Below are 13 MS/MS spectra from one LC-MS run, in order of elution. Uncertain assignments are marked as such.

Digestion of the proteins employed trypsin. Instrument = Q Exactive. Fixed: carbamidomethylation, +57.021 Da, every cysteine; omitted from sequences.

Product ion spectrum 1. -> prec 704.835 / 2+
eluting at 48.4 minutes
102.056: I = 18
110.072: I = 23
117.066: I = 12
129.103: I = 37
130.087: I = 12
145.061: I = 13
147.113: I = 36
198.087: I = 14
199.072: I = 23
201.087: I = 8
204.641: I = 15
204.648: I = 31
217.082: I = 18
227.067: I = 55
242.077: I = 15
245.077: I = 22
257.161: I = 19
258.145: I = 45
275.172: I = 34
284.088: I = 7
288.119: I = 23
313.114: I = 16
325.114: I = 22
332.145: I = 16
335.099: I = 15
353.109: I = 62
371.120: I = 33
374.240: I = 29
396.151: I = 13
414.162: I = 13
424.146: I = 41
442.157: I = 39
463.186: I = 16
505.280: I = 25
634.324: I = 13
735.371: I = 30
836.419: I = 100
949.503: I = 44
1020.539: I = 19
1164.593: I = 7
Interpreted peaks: y1 +K (147.113), y2 +Q (275.172), y3 +V (374.240), y4 +M (505.280), y5 +E (634.324), y6 +T (735.371), y7 +T (836.419), y8 +I (949.503), y9 +A (1020.539), y11 +GS (1164.593), b2 +ED (245.077), y1-H2O (129.103), y1-NH3 (130.087), y2-H2O (257.161), y2-NH3 (258.145), b2-H2O (227.067), b3-H2O (284.088), b4-H2O (371.120), b5-H2O (442.157), a1 (102.056), a2 (217.082), internal-GS-CO (117.066), internal-GS (145.061), internal-TTE (332.145), internal-TTEM (463.186)
Sequence: EDGSAITTEMVQK (confidence 99%)
PTMs: none
Theoretical neutral mass: 1407.6552 Da
Specificity: one end was not made by the enzyme

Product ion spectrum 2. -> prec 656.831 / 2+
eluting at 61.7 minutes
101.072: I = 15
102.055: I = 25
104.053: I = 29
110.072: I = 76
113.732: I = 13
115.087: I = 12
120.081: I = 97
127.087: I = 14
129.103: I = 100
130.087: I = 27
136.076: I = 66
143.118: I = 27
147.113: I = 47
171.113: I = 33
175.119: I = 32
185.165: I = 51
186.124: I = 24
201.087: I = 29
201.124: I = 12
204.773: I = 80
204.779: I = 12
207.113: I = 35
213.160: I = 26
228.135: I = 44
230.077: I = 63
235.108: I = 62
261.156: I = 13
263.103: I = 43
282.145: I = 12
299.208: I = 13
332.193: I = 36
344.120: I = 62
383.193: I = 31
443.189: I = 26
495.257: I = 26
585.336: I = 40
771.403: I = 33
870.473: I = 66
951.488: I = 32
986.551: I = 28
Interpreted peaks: y1 +K (147.113), y3 +GG (261.156), y4 +A (332.193), y5 +Y (495.257), y7 +LY (771.403), y8 +V (870.473), b2 +DN (230.077), b3 +N (344.120), b4 +V (443.189), y1-H2O (129.103), y1-NH3 (130.087), y2-H2O (186.124), immonium Y (136.076)
Sequence: DNNVVLYYAGGK (confidence 99%)
PTMs: none
Theoretical neutral mass: 1311.6459 Da
Specificity: one end was not made by the enzyme

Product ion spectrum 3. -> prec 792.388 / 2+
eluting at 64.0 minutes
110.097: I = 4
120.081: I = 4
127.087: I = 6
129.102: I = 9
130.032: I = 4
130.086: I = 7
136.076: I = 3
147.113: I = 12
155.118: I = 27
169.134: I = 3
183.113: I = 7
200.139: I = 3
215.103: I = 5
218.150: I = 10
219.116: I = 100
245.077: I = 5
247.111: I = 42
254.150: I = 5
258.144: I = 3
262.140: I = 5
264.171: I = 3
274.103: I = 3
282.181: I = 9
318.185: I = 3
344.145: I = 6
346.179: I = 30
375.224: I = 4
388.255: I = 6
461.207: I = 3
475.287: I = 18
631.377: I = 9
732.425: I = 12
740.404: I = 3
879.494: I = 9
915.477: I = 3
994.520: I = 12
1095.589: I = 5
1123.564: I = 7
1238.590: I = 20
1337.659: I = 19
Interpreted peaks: none made
Sequence: unknown

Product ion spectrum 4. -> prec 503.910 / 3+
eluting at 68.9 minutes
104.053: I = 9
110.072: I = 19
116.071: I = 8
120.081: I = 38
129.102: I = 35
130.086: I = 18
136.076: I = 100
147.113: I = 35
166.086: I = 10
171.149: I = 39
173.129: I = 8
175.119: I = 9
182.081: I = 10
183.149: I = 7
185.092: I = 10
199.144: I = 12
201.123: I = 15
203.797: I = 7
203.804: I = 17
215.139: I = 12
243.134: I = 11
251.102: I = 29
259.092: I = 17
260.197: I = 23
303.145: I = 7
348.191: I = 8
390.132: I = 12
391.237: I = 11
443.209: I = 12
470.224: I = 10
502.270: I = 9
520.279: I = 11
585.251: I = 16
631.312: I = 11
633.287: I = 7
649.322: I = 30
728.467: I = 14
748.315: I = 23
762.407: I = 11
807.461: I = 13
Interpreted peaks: none made
Sequence: unknown

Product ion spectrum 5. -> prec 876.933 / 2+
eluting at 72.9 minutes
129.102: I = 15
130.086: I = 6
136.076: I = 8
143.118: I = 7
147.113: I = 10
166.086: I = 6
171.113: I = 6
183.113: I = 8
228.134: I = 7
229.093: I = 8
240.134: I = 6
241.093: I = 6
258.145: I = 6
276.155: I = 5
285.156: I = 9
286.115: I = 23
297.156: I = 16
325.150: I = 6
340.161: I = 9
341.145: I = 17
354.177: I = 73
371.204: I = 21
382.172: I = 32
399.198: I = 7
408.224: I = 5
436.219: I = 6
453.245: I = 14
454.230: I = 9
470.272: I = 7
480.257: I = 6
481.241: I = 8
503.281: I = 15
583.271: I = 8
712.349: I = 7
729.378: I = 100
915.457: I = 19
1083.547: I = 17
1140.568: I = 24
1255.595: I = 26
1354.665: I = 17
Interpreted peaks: y1 +K (147.113), y2 +E (276.155), y4 +NL (503.281), y6 +PE (729.378), y7 +W (915.457), y9 +PA (1083.547), y10 +G (1140.568), y11 +D (1255.595), y12 +V (1354.665), b3 +GGN (229.093), b4 +G (286.115), b5 +L (399.198), y1-H2O (129.102), y1-NH3 (130.086), y2-H2O (258.145), y6-NH3 (712.349), b5-NH3 (382.172), b6-H2O (480.257), b6-NH3 (481.241), a5 (371.204), internal-GL-CO (143.118), internal-GL (171.113), internal-NL (228.134), internal-NGL (285.156), internal-PEN (341.145), internal-PENL (454.230), internal-PENLE (583.271)
Sequence: GGNGLVDGPAWPENLEK (confidence 75%)

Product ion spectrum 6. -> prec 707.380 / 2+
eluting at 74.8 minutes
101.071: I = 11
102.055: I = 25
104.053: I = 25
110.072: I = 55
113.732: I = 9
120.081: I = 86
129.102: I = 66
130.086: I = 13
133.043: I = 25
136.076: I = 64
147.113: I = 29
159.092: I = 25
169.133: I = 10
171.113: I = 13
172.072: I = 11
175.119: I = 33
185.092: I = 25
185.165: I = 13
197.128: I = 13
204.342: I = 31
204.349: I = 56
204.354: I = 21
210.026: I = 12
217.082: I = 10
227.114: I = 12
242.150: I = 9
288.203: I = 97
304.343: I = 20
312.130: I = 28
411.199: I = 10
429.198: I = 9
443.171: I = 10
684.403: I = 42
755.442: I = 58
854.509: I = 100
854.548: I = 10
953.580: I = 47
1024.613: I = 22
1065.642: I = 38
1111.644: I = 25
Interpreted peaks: y1 +R (175.119), y2 +I (288.203), y6 (684.403), y7 +A (755.442), y8 +V (854.509), y9 +V (953.580), y10 +A (1024.613), y11 +S (1111.644), b3 +GGG (172.072), b6-H2O (443.171), immonium M (104.053)
Sequence: GGGMSAVVAPIADIR (confidence 99%)
PTMs: none
Theoretical neutral mass: 1412.7446 Da
Specificity: one end was not made by the enzyme

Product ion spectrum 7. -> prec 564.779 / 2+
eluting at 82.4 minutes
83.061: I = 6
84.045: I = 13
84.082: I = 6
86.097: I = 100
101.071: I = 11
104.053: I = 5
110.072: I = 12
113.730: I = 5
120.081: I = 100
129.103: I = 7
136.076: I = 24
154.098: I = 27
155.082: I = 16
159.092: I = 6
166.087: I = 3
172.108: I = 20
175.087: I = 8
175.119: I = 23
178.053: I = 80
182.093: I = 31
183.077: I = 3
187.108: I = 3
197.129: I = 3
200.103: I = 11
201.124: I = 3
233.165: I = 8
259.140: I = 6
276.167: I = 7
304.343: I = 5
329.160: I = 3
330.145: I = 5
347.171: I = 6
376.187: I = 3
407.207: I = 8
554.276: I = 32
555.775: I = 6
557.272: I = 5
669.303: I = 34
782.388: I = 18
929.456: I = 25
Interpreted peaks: y1 +R (175.119), y2 +T (276.167), y3 +M (407.207), y4 +F (554.276), y5 +D (669.303), y6 +L (782.388), y7 +F (929.456), b2 +QA (200.103), b3 +F (347.171), y2-NH3 (259.140), b2-H2O (182.093), b2-NH3 (183.077), b3-H2O (329.160), b3-NH3 (330.145), b5-H2O (557.272), a1 (101.071), a2 (172.108), parent-H2O 2+ (555.775), internal-FLD (376.187), immonium Q-NH3 (84.045), immonium L/I (86.097), immonium M (104.053), immonium F (120.081)
Sequence: QAFLDFMTR (confidence 99%)
PTMs: none
Theoretical neutral mass: 1127.5434 Da
Specificity: one end was not made by the enzyme

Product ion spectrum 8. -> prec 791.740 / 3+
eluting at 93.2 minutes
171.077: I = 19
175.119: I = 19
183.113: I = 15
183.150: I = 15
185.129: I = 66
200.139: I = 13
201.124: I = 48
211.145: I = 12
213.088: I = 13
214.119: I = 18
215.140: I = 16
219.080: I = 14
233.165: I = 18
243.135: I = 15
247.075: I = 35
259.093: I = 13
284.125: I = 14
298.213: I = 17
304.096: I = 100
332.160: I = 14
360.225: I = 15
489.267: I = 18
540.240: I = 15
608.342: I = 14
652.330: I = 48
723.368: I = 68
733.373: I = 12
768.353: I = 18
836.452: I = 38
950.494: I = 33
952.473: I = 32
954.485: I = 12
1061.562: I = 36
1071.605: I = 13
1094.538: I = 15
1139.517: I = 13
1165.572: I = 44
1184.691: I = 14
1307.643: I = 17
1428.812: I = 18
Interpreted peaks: y3 +NVK (360.225), y4 +E (489.267), y5 +Y (652.330), y6 +A (723.368), y7 +L (836.452), y8 +N (950.494), y11 +EEV (1307.643), y20 2+ (1094.538), b2 +AL (185.129), b3 +L (298.213), b10 (952.473), internal-DPA (284.125), internal-PADANA (540.240)
Sequence: ALLDPADANAIEEVNLAYENVK picked at isotope +1 (confidence 90%)
PTMs: none
Theoretical neutral mass: 2371.1907 Da

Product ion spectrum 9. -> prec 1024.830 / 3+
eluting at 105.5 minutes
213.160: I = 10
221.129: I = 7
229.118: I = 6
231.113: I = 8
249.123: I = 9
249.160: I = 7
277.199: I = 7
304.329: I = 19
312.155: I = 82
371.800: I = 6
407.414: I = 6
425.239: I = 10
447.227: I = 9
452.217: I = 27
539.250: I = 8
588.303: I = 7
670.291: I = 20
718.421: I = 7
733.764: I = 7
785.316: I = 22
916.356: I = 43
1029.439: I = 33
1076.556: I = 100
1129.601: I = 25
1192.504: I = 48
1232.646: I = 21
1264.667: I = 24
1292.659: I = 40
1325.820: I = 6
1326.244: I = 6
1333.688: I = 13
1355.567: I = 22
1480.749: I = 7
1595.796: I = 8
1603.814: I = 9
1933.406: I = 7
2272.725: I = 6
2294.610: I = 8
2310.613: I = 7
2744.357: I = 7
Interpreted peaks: y4 (452.217), y5 +S (539.250), y6 +M (670.291), y7 +D (785.316), y8 +M (916.356), y9 +L (1029.439), y10 +Y (1192.504), y11 +Y (1355.567), b2 +FT (249.123), b6 (718.421), b10 (1129.601), b11 +Y (1292.659), b14 +PVD (1603.814), b2-H2O (231.113), a2 (221.129), a11 (1264.667), internal-DL (229.118), internal-PVD (312.155), internal-PVDL (425.239), internal-PVDLY (588.303)
Sequence: FTLTVRPAENYPVDLYYLMDMSSSMK picked at isotope +1 (confidence 99%)
PTMs: none
Theoretical neutral mass: 3070.4490 Da

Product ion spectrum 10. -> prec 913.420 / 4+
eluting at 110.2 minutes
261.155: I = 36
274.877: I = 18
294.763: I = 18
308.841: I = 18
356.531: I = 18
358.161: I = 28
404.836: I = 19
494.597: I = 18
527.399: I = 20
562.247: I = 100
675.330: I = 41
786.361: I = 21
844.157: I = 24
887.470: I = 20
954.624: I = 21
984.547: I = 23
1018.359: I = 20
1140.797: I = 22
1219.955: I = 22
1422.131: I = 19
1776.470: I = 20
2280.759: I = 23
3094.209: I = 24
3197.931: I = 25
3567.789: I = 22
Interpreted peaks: y2 +NK (261.155), y5 +GDE (562.247), y6 +L (675.330), b3 +DEI (358.161), y7-NH3 (786.361)
Sequence: DEIISMFHPEESPHMFDVVSEEFLQLGDENK picked at isotope +2 (confidence 60%)

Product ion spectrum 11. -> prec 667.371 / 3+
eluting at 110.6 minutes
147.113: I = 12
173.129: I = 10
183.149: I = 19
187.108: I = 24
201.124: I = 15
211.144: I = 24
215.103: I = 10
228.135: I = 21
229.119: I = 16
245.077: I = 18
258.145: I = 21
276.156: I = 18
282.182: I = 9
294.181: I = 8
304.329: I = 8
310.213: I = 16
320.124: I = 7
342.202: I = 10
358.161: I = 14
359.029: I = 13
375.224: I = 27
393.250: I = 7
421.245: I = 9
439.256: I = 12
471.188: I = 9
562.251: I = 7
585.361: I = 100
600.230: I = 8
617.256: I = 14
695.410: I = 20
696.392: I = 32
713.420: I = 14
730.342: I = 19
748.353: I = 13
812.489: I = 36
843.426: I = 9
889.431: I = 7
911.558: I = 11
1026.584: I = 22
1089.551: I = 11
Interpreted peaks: y1 +K (147.113), y2 +E (276.156), y3 +V (375.224), y5 +PI (585.361), y6 +Q (713.420), y7 +V (812.489), y8 +V (911.558), y9 +D (1026.584), b2 +IS (201.124), b7 (748.353), b10 +LLD (1089.551), y2-H2O (258.145), y6-H2O (695.410), y6-NH3 (696.392), b3-H2O (282.182), b7-H2O (730.342), b8-H2O (843.426), a2 (173.129), internal-PI-CO (183.149), internal-SV (187.108), internal-PI (211.144), internal-DV (215.103), internal-VQ (228.135), internal-LD (229.119), internal-DE (245.077), internal-PIV (310.213), internal-GFD (320.124), internal-LLD (342.202), internal-DEL (358.161), internal-PIVE (439.256)
Sequence: ISVGFDELLDVVQPIVEK (confidence 99%)
PTMs: none
Theoretical neutral mass: 1999.0878 Da
Specificity: one end was not made by the enzyme

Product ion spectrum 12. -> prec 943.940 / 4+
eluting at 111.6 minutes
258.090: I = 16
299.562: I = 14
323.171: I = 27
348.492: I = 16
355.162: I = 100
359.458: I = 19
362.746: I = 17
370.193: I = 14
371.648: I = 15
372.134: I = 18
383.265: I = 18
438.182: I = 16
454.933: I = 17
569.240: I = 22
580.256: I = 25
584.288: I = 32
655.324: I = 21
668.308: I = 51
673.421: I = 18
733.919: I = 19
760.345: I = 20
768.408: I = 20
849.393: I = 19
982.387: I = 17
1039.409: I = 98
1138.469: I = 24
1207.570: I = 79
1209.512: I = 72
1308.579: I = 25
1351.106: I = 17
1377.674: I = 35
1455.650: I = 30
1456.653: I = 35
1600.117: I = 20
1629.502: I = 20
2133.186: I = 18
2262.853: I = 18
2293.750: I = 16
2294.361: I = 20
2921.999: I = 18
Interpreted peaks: y7 (982.387), y8 +G (1039.409), y9 +V (1138.469), y10 +A (1209.512), y11 +V (1308.579), y12 +F (1455.650), b7 (668.308), internal-PPGA (323.171), internal-PEQ (355.162), internal-PNC (372.134), internal-PPGAPC (580.256), internal-PNCLV (584.288), internal-PNCLVA (655.324), y12 isotope (1456.653)
Sequence: MDVPPGAPCPTAPEQPNCLVALFVAVGTDYHCMR picked at isotope +2 (confidence 60%)

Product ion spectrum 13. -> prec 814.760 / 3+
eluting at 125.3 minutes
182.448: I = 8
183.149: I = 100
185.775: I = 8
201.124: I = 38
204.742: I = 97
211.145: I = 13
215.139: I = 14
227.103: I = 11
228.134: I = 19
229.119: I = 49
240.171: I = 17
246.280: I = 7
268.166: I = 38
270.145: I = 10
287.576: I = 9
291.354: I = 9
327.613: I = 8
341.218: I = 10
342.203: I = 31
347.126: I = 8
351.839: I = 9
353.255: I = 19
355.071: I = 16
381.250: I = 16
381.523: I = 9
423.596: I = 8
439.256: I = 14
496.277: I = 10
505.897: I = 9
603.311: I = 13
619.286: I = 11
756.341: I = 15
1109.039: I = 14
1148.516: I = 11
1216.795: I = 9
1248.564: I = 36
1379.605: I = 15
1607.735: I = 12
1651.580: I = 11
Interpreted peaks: y5 (619.286), y6 +H (756.341), y10 (1248.564), y11 +M (1379.605), b3 +IGP (268.166), b4 +I (381.250), a3 (240.171), a4 (353.255)
Sequence: IGPILDILNLMTYDLHGNWDK picked at isotope +1 (confidence 90%)
PTMs: none
Theoretical neutral mass: 2440.2461 Da